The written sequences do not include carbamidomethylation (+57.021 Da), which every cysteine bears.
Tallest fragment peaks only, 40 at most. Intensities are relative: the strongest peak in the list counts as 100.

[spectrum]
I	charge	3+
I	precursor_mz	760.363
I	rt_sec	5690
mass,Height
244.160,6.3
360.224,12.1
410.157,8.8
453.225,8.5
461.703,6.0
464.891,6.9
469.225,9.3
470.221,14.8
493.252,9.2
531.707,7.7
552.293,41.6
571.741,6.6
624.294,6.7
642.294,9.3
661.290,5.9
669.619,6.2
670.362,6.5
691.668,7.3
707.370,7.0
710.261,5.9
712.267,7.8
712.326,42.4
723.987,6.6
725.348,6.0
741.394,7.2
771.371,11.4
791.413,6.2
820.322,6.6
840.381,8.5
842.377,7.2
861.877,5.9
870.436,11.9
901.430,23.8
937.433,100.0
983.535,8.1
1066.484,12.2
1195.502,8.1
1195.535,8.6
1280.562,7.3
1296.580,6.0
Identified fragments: 453.225 = y3, 552.293 = y4, 712.326 = y5, 840.381 = y6, 937.433 = y7, 469.225 = y7^2, 1066.484 = y8, 1195.535 = y9, 1296.580 = y10, 360.224 = b3, 670.362 = b5, 741.394 = b6, 870.436 = b7, 983.535 = b8
Best candidate: VFLYFAEITEEPQCVMFR (99%)
Elemental formula: C106H155N23O29S2
Calculated monoisotopic mass: 2278.0802 Da
Share of listed intensity explained: 57%
Bonds covered: 12 of 17
Precursor neutral mass: 2278.067 Da

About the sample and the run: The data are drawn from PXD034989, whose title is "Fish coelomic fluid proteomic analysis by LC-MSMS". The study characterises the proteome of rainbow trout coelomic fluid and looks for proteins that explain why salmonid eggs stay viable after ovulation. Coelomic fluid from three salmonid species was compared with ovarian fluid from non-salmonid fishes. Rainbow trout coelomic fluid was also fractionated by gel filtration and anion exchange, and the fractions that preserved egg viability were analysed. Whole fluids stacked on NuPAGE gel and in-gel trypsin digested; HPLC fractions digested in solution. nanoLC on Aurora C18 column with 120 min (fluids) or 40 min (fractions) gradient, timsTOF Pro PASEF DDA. Peptides were generated by digestion with trypsin. For these measurements the instrument was timsTOF Pro.